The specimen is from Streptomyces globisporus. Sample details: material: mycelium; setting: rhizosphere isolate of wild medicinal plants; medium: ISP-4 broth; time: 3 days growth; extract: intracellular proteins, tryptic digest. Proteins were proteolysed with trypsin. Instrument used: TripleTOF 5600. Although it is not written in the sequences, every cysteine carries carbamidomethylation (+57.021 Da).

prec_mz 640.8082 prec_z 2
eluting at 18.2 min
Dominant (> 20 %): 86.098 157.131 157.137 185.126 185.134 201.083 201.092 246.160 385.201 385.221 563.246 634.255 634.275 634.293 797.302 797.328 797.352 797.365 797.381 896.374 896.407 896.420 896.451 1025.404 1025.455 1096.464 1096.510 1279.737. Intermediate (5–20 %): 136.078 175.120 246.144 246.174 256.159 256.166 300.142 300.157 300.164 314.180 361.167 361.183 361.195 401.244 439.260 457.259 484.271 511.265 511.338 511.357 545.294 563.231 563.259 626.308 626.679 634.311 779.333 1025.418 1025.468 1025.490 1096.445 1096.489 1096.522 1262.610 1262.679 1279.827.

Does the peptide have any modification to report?
None to report.

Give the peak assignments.
86.10 is Imm-L/I; 136.08 is Imm-Y; 157.13 is a2; 175.12 is y1; 185.13 is b2; 246.16 is y2; 256.17 is b3; 300.16 is internal AEV; 361.18 is y3; 385.20 is b4; 484.27 is b5; 563.25 is y5; 634.28 is y6; 779.33 is y7-H2O; 797.35 is y7; 896.41 is y8; 1025.46 is y9; 1096.49 is y10

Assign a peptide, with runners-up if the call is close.
ALAEVYASDDAR
ID confidence: 99%
Next best: none in contention

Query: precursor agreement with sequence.
The theoretical m/z is 640.8095, which gives an error of -2.0 ppm.